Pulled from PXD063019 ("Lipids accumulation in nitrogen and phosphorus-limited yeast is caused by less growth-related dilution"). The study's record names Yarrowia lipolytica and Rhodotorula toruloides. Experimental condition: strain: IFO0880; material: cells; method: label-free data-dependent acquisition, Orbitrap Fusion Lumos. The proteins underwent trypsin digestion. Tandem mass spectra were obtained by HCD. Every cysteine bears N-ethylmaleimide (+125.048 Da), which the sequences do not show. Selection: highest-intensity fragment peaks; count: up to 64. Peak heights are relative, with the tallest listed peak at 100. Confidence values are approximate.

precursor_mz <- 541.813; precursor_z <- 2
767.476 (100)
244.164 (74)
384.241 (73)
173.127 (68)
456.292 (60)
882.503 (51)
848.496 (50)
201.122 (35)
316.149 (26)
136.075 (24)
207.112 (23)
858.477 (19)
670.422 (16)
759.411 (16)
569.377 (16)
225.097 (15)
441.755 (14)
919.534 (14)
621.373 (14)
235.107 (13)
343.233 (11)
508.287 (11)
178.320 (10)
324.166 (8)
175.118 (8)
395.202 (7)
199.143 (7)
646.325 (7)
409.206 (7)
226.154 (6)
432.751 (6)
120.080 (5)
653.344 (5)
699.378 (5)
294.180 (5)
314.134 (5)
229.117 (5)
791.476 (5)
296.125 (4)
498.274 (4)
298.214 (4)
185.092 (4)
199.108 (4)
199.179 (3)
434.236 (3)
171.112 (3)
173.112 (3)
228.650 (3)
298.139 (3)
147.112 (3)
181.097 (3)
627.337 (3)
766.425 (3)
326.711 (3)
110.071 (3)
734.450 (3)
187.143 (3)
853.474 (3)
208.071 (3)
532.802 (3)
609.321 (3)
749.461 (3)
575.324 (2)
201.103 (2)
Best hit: SLDPTLPALR
Reliability: firm, 99%
Mods: none
Chemical formula: C48H83N13O15
Calculated mass: 1081.6132 Da
Explained intensity: 55%
Bonds covered: 6 of 9
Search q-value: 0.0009
Observed mass: 1081.611 Da
Termini: one end was not made by the enzyme
Order not shown by the fragments: S1-L2, P7-L9
Assignments:
175.118,y1
456.292,y4
569.377,y5
670.422,y6
767.476,y7
384.241,y7++
882.503,y8
441.755,y8++
201.122,b2
316.149,b3
627.337,b6
326.711,y6-H2O++
749.461,y7-H2O
432.751,y8-H2O++
298.139,b3-H2O
609.321,b6-H2O
173.127,a2
532.802,precursor-H2O++
171.112,PT-CO internal
181.097,PT-H2O internal
199.108,PT internal
229.117,LD internal
296.125,DPT-H2O internal
314.134,DPT internal